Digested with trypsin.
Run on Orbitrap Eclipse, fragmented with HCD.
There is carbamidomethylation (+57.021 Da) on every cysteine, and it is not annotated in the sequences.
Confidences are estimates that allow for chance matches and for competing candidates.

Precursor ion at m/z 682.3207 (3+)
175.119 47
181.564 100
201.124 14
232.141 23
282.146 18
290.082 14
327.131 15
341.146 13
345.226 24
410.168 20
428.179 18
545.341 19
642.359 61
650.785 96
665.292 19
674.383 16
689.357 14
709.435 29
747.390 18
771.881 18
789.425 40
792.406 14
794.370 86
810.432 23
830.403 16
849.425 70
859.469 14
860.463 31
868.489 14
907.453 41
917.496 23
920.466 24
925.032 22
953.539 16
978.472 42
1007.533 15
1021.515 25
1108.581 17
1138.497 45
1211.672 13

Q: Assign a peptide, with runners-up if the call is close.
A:
- HGIEDEIICEGSCSILGR - 99%

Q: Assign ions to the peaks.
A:
ion	m/z
y(1)	175.119
y(2)	232.141
b(6)(2+)	341.146
y(3)	345.226
y(5)	545.341
y(7)	792.406
b(7)	794.370
y(8)	849.425
b(8)	907.453
y(9)	978.472
y(10)	1138.497